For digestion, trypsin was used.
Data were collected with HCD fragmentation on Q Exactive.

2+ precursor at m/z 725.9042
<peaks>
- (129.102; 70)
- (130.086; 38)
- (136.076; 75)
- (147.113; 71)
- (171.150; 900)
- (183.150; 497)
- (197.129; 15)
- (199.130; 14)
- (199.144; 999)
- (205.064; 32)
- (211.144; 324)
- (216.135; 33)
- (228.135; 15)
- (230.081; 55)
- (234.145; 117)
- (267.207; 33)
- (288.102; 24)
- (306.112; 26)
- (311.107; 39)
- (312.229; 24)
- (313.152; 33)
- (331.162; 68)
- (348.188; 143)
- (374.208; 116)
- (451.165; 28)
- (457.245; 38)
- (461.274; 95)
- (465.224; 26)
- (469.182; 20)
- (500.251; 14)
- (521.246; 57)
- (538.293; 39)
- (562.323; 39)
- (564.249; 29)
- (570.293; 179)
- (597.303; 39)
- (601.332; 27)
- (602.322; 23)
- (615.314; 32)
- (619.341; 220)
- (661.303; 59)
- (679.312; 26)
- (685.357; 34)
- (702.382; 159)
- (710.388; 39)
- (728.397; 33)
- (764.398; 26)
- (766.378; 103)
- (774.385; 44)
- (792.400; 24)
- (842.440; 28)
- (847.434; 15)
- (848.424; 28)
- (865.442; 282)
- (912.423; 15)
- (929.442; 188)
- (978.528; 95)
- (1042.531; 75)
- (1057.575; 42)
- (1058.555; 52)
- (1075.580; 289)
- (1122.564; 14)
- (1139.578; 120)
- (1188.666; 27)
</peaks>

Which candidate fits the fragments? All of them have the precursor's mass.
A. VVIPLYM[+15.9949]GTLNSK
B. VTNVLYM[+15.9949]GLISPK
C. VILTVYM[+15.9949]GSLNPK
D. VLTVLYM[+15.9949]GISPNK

Best fit: A

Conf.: near certain, 99%
Interpreted peaks: 199.144 is b2 | 171.150 is a2 | 183.150 is int. IP-28 | 211.144 is int. IP | 1075.580 is y10-64 | 865.442 is y8-64 | 619.341 is y6 | 929.442 is y8 | 570.293 is y10^2 | 702.382 is y7-64 | 348.188 is y3 | 1139.578 is y10 | 234.145 is y2 | 374.208 is int. PLY | 766.378 is y7 | 461.274 is y4 | 978.528 is y9-64 | 1042.531 is y9 | 136.076 is Y immonium | 147.113 is y1 | 129.102 is y1-18 | 331.162 is y3-17 | 521.246 is int. PLYM[+15.9949] | 562.323 is y5 | 538.293 is y10-64^2 | 311.107 is int. YM[+15.9949] | 130.086 is y1-17 | 216.135 is y2-18 | 205.064 is int. M[+15.9949]G | 1188.666 is y11-64 | 601.332 is y6-18 | 679.312 is int. PLYM[+15.9949]GT | 465.224 is y8^2 | 306.112 is int. M[+15.9949]GT | 288.102 is int. M[+15.9949]GT-18 | 312.229 is b3 | 912.423 is y8-17 | 228.135 is int. LN